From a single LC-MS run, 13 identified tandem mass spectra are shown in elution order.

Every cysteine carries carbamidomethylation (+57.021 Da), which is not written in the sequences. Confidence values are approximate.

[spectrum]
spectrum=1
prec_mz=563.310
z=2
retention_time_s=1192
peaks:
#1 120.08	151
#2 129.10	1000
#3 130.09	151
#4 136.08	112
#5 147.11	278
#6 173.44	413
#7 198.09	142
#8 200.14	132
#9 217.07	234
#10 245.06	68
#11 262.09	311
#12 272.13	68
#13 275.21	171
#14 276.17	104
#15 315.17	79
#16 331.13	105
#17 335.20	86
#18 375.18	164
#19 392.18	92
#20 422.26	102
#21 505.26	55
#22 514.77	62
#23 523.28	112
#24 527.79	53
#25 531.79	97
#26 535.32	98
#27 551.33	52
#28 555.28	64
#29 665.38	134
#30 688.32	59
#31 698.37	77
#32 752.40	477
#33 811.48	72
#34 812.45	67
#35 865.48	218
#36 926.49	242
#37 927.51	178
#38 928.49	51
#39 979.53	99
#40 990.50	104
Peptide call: AKDLYISSTK (very strong)
Source protein: 3-oxoacyl-[acyl-carrier-protein] synthase 2 (fabF, D5RC74)
Residues: 326-335
Protein's organism: Fusobacterium nucleatum
Annotated peaks: y1 147.11, y3 335.20, y5 535.32, y6 698.37, y7 811.48, y8 926.49, y9++ 527.79, b2 200.14, b3 315.17, b9 979.53, y1-H2O 129.10, y1-NH3 130.09, imm. Y 136.08

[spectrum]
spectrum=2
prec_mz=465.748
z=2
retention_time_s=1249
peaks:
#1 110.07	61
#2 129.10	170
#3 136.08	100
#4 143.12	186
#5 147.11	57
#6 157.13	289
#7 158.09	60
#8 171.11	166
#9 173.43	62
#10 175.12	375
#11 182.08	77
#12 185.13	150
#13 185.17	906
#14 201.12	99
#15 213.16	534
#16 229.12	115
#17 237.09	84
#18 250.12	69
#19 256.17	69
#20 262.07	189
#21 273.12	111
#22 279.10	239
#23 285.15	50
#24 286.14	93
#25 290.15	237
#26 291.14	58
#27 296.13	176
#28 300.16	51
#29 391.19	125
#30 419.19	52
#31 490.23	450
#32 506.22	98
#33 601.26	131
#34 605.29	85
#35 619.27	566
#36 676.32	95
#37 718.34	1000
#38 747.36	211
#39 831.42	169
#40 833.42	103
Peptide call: VLVEAEDR (very strong)
Source protein: Lon protease (lon, Q8RHK0)
Residues: 84-91
Protein's organism: Fusobacterium nucleatum
Annotated peaks: y1 175.12, y2 290.15, y3 419.19, y4 490.23, y5 619.27, y6 718.34, y7 831.42, b2 213.16, y1-NH3 158.09, y2-NH3 273.12, y5-H2O 601.26, a2 185.17, int VE-CO 201.12, int VE 229.12, int VEA 300.16

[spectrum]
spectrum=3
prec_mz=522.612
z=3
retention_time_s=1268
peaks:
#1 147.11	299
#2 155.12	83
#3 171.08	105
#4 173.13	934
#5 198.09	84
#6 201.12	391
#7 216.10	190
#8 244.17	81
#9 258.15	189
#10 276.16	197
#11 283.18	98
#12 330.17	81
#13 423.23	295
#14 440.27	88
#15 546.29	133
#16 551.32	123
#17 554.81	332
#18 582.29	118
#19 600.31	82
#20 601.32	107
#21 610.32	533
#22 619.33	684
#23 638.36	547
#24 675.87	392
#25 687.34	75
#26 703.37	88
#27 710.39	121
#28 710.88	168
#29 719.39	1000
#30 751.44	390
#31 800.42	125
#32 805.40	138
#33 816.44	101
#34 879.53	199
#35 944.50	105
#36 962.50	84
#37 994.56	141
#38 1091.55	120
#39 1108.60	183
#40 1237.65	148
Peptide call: GASLENDKISKFEK (very strong)
Source protein: Fructose-1,6-bisphosphatase (glpX, D5RCD7)
Residues: 250-263
Protein's organism: Fusobacterium nucleatum
Annotated peaks: y1 147.11, y2 276.16, y3 423.23, y4 551.32, y5 638.36, y6 751.44, y7 879.53, y7++ 440.27, y8 994.56, y9 1108.60, y9++ 554.81, y10 1237.65, y10++ 619.33, y11++ 675.87, y12++ 719.39, b3 216.10, y2-H2O 258.15, y9-NH3++ 546.29, y10-H2O++ 610.32, y12-H2O++ 710.39, y12-NH3++ 710.88, b3-H2O 198.09, int SL-CO 173.13, int SL 201.12, int SLE 330.17

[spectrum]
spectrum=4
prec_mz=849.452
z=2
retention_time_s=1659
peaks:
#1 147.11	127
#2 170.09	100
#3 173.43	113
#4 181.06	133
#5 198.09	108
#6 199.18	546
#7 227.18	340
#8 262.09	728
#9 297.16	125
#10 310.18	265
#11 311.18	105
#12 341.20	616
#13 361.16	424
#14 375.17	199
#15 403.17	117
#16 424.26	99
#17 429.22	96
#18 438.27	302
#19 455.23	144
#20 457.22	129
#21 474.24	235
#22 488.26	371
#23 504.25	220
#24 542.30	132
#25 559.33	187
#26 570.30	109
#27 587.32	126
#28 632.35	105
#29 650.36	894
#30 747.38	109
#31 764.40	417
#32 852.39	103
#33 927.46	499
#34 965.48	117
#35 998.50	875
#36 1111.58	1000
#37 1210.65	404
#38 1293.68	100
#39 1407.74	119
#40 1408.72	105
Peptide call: LLNM[Oxidation]VLAYNPDKYK (very strong)
Source protein: ABC transporter, solute-binding protein (HMPREF0397_0121, D5RA86)
Residues: 141-154
Protein's organism: Fusobacterium nucleatum
Annotated peaks: y1 147.11, y2 310.18, y3 438.27, y5 650.36, y6 764.40, y7 927.46, y8 998.50, y9 1111.58, y10 1210.65, b2 227.18, b4 488.26, b5 587.32, y5-H2O 632.35, y6-NH3 747.38, y7-H2O++ 455.23, y11-CH4SO 1293.68, y12-CH4SO 1407.74, b4-CH4SO 424.26, b5-NH3 570.30, a2 199.18, a5 559.33, int NM[Oxidation] 262.09, int NM[Oxidation]V 361.16, int LNM[Oxidation] 375.17, int LNM[Oxidation]V 474.24, int PDKY 504.25

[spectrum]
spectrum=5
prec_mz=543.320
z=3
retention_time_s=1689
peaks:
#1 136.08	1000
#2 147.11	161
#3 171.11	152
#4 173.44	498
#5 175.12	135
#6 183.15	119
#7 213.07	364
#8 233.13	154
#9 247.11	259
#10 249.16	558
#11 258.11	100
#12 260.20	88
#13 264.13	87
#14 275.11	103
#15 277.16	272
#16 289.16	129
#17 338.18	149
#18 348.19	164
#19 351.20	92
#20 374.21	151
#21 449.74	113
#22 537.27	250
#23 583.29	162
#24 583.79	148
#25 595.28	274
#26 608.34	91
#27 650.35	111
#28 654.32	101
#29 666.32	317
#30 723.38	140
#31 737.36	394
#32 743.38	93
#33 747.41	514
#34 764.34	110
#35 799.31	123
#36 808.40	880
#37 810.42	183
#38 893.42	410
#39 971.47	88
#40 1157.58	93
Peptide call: VAIKGPITTPIGEGFK (strong)
Source protein: Putative isocitrate dehydrogenase, NAD-dependent (icd, D5RBR5)
Residues: 63-78
Protein's organism: Fusobacterium nucleatum
Annotated peaks: y1 147.11, y3 351.20, y5 537.27, y6 650.35, y7 747.41, y7++ 374.21, b2 171.11, y2-NH3 277.16

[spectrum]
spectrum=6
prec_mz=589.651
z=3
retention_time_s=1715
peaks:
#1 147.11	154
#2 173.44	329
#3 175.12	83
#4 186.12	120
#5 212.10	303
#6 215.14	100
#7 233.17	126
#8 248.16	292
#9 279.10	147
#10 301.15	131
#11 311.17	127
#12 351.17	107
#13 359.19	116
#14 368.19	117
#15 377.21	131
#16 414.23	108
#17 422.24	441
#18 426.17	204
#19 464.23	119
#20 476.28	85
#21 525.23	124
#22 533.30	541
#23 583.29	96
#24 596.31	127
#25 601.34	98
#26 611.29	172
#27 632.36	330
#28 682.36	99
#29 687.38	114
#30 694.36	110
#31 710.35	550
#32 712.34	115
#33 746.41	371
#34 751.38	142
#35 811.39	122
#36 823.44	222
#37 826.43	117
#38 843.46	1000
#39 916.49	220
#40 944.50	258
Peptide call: GKDYFVITPNVGVETK (very strong)
Source protein: Outer membrane autotransporter barrel domain protein (HMPREF0397_1639, D5REK4)
Residues: 3351-3366
Protein's organism: Fusobacterium nucleatum
Annotated peaks: y1 147.11, y2 248.16, y3 377.21, y4 476.28, y5 533.30, y6 632.36, y7 746.41, y8 843.46, y8++ 422.24, y9 944.50, b2 186.12, b3 301.15, b5 611.29, b6 710.35, b7 823.44, y3-H2O 359.19, y8-NH3 826.43, b14-H2O++ 751.38, a5 583.29, a6 682.36, int PN 212.10, int IT 215.14, int DY 279.10, int PNVG 368.19, int DYF 426.17, int DYFV 525.23, int PNVGVE 596.31

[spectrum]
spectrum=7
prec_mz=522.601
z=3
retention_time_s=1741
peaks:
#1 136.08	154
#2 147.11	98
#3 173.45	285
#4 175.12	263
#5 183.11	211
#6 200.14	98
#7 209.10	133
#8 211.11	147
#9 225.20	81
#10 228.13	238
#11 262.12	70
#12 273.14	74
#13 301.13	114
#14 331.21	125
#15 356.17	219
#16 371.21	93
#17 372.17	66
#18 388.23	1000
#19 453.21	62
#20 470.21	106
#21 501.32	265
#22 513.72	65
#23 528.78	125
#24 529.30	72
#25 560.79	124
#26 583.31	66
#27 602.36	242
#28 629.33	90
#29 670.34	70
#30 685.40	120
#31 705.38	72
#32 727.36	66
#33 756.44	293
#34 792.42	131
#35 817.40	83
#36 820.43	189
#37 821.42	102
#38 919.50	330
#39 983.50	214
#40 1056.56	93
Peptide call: LNFAHYAM[Oxidation]TLGGVR (very strong)
Source protein: Cys/Met metabolism PLP-dependent enzyme (HMPREF0397_2021, D5RFN6)
Residues: 329-342
Protein's organism: Fusobacterium nucleatum
Annotated peaks: y1 175.12, y3 331.21, y4 388.23, y5 501.32, y6 602.36, y8 820.43, y9 983.50, y10++ 560.79, b2 228.13, b5 583.31, b7 817.40, y4-NH3 371.21, y7-CH4SO 685.40, y8-CH4SO 756.44, y9-CH4SO 919.50, y10-CH4SO 1056.56, y10-CH4SO++ 528.78, b2-NH3 211.11, a2 200.14, int AH 209.10, int NF 262.12, int HY-CO 273.14, int HY 301.13, int FAH 356.17, int AHY 372.17, imm. Y 136.08

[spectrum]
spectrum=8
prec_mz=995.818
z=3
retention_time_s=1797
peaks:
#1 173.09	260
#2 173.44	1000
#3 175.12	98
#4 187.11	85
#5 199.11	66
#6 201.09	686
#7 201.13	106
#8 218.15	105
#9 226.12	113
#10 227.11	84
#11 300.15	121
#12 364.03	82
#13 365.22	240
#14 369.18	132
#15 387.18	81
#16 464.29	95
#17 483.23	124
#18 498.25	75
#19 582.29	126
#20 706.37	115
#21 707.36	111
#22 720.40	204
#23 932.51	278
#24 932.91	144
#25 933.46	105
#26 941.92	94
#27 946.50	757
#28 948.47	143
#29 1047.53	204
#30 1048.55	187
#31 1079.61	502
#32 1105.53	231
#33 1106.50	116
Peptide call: AEVSYDNLGRPQISFNM[Oxidation]TPEGAQVFAK (strong)
Source protein: Protein translocase subunit SecD (secD, D5RBP1)
Residues: 135-161
Protein's organism: Fusobacterium nucleatum
Annotated peaks: y2 218.15, y3 365.22, y4 464.29, y7 720.40, y9 946.50, y10 1047.53, b2 201.09, b3 300.15, b4 387.18, b10 1105.53, y2-NH3 201.13, a2 173.09, int TP 199.11

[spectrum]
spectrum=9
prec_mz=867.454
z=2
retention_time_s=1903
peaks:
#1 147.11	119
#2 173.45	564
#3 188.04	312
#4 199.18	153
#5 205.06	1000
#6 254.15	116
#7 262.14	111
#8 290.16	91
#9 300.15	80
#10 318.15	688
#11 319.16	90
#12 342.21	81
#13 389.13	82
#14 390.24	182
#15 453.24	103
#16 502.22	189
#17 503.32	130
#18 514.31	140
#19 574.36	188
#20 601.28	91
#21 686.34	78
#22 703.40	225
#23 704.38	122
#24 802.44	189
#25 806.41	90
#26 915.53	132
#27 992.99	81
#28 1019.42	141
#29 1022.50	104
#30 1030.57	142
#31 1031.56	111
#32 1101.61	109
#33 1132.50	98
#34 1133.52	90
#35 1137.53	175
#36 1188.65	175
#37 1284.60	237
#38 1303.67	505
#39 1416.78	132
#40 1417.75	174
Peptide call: GM[Oxidation]LIDSADLVEALKDK (very strong)
Source protein: 2-hydroxyacid dehydrogenase (CJ209_03260, A0A133P5Z4)
Residues: 238-253
Protein's organism: Fusobacterium nucleatum
Annotated peaks: y1 147.11, y2 262.14, y3 390.24, y4 503.32, y5 574.36, y6 703.40, y9 1030.57, y10 1101.61, y11 1188.65, y12 1303.67, y13 1416.78, b2 205.06, b3 318.15, b3-CH4SO 254.15, a3 290.16, int ADL 300.15, int DSAD 389.13

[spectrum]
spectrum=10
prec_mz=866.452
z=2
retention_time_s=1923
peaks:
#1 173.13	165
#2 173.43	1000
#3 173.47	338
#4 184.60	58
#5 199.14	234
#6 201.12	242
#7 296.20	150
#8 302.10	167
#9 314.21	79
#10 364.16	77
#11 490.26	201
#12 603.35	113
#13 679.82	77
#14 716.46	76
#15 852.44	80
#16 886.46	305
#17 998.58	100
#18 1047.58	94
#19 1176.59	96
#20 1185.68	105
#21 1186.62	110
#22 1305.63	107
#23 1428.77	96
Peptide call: LSILEEDTDIIGQSAK (strong)
Source protein: Sigma-54 interaction domain protein (atoC, D5RBS7)
Residues: 133-148
Protein's organism: Fusobacterium nucleatum
Annotated peaks: y5 490.26, y6 603.35, y11 1176.59, y12 1305.63, b2 201.12, b3 314.21, b3-H2O 296.20, a2 173.13

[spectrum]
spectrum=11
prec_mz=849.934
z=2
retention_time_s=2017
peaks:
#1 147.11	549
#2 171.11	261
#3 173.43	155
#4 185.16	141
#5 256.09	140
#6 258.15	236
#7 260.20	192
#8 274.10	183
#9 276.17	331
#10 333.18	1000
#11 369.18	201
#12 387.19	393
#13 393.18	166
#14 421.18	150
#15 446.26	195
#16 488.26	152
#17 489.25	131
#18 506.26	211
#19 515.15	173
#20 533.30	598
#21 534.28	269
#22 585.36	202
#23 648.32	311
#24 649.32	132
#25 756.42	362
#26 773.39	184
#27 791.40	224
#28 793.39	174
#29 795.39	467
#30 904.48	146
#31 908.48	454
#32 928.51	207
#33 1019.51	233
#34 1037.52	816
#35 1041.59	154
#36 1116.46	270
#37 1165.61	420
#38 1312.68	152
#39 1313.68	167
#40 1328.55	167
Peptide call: LGTDFKELFDSIGEK (very strong)
Source protein: dTDP-4-dehydrorhamnose reductase (rfbD, D5RFH7)
Residues: 11-25
Protein's organism: Fusobacterium nucleatum
Annotated peaks: y1 147.11, y3 333.18, y4 446.26, y5 533.30, y6 648.32, y7 795.39, y8 908.48, y9 1037.52, y10 1165.61, y11 1312.68, y14++ 793.39, b2 171.11, b4 387.19, b7 791.40, b8 904.48, y2-H2O 258.15, y9-H2O 1019.51, b4-H2O 369.18, b7-H2O 773.39, int GTD-H2O 256.09, int GTD 274.10, int GTDF 421.18, y11 isotope 1313.68

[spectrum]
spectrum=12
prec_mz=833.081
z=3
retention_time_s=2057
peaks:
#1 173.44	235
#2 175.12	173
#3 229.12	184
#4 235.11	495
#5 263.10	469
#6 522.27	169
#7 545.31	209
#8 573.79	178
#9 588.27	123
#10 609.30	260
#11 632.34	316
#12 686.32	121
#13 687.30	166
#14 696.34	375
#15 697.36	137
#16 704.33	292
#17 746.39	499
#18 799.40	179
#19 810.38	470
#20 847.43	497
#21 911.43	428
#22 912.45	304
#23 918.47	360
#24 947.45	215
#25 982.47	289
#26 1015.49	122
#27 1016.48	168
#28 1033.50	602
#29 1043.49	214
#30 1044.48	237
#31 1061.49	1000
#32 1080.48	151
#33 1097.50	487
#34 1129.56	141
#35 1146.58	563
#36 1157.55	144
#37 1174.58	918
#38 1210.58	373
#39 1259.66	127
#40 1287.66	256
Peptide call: DFIDNVDKNIIIDATNSSSM[Oxidation]LR (very strong)
Source protein: DNA polymerase III, beta subunit (dnaN, D5RAM5)
Residues: 323-344
Protein's organism: Fusobacterium nucleatum
Annotated peaks: y1 175.12, y4 522.27, y5 609.30, y6 696.34, y7 810.38, y8 911.43, y9 982.47, y10 1097.50, y11 1210.58, b2 263.10, b6 704.33, b8 947.45, b9 1061.49, b10 1174.58, b11 1287.66, y5-CH4SO 545.31, y6-CH4SO 632.34, y7-CH4SO 746.39, y8-CH4SO 847.43, y9-CH4SO 918.47, y12-CH4SO 1259.66, b6-H2O 686.32, b6-NH3 687.30, b9-H2O 1043.49, b9-NH3 1044.48, b10-NH3 1157.55, a2 235.11, a9 1033.50, a10 1146.58, int ID 229.12

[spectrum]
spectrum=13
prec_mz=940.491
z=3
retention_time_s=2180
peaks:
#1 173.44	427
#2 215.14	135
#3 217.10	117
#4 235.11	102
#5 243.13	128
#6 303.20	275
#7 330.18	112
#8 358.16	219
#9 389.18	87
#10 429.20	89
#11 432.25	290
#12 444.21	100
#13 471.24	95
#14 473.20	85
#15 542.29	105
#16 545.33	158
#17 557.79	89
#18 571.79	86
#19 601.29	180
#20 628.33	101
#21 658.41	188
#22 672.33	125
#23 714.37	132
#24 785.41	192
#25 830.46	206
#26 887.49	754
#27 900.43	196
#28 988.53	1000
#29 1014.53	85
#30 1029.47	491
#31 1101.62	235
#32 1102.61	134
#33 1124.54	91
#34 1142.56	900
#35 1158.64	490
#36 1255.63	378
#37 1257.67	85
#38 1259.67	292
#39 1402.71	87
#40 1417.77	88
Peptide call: LEDLAKDDEIIFSATGITGGDLLEGVK (very strong)
Source protein: Fructose-1,6-bisphosphatase (glpX, D5RCD7)
Residues: 279-305
Protein's organism: Fusobacterium nucleatum
Annotated peaks: y3 303.20, y4 432.25, y5 545.33, y6 658.41, y8 830.46, y9 887.49, y10 988.53, y11 1101.62, y12 1158.64, y13 1259.67, y15 1417.77, b2 243.13, b3 358.16, b4 471.24, b5 542.29, b7 785.41, b8 900.43, b9 1029.47, b10 1142.56, b10++ 571.79, b11 1255.63, b11++ 628.33, b12 1402.71, b10-H2O 1124.54, a2 215.14, int FS-H2O 217.10, int FS 235.11, int EDLA 429.20

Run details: Source species: Fusobacterium nucleatum subsp. nucleatum ATCC 23726. Sample details: strain: ATCC 23726. Protease used: trypsin. Peptides were fragmented with HCD and the spectra were recorded on Orbitrap Fusion.